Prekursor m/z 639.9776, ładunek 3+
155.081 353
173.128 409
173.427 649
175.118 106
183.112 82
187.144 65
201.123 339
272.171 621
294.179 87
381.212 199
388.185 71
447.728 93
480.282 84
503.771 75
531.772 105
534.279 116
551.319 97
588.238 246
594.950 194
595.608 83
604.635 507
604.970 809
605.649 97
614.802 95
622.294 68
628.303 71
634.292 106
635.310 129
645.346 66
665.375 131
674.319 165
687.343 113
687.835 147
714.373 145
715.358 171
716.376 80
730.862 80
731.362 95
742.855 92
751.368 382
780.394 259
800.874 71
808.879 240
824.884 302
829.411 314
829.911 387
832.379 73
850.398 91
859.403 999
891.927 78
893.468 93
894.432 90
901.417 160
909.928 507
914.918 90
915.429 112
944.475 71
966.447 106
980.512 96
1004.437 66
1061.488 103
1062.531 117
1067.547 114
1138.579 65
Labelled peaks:
m/z 294.179: y2 +FK
m/z 381.212: y3 +S
m/z 480.282: y4 +V
m/z 551.319: y5 +A
m/z 714.373: y6 +Y
m/z 944.475: y8 +TE
m/z 687.343: y12 2+
m/z 751.368: y13 2+ +Q
m/z 808.879: y14 2+ +D
m/z 859.403: y15 2+ +T
m/z 909.928: y16 2+ +T
m/z 201.123: b2 +VT
m/z 742.855: y13-NH3 2+
m/z 850.398: y15-H2O 2+
m/z 901.417: y16-NH3 2+
m/z 183.112: b2-H2O
m/z 173.128: a2
Peptide matches: {"VTTDQGRTDTEYAVSFK": 0.99}
PTMs: none
Elemental formula: C82H128N22O31
Calculated mass: 1916.9116 Da
Mass error: -0.3 ppm
Explained intensity: 34%
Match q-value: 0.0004
Measured neutral mass: 1916.911 Da

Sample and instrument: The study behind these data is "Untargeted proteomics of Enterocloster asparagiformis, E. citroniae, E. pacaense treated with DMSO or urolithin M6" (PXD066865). For digestion, trypsin was used. Acquisition was done on Orbitrap Fusion.